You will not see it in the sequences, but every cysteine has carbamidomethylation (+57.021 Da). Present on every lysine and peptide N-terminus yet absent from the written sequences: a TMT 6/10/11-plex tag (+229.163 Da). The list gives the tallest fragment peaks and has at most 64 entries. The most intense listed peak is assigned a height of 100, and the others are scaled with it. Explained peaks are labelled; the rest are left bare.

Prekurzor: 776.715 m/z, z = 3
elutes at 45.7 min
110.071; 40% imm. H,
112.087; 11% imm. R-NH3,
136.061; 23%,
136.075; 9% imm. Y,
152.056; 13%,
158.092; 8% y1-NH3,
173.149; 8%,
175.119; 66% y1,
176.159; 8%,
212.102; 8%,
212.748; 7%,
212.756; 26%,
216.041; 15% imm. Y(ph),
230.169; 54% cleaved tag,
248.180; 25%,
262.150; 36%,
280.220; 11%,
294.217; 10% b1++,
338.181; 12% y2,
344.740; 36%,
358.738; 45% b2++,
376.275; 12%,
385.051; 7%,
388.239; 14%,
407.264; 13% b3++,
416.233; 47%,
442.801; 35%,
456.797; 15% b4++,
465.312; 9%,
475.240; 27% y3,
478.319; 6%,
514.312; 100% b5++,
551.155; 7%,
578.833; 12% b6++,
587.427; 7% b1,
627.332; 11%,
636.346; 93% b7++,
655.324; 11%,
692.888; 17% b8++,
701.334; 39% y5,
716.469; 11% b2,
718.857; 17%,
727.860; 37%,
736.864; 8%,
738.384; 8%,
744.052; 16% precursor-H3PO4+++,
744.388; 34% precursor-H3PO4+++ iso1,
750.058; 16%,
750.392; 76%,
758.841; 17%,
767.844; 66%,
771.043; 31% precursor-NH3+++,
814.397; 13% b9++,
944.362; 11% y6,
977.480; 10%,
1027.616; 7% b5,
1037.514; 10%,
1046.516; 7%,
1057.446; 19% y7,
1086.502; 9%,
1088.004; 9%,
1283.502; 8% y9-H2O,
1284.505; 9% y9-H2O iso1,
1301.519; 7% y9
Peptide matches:
#1 KEPVDEDLY[+79.9663]PEHYR, 99%
Elemental formula: C96[13C]8H157N22[15N]2O34P
Calculated mass: 2327.1241 Da
Matched intensity: 54%
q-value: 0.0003
Protein: DNA (cytosine-5)-methyltransferase 1 (DNMT1, P26358)
Residues: 961-974
Precursor neutral mass: 2327.123 Da
Residues the ladder does not order: P10-E11

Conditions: Sample: Homo sapiens. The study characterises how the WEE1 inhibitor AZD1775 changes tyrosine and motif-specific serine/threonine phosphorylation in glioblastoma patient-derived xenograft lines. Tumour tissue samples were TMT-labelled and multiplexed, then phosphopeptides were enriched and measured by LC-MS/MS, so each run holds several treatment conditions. Sample conditions: strain: patient-derived xenograft line GBM12; material: glioblastoma xenograft tumour tissue; health: glioblastoma; method: TMT10plex labelling. Digestion of the proteins employed trypsin. Fragmentation | HCD.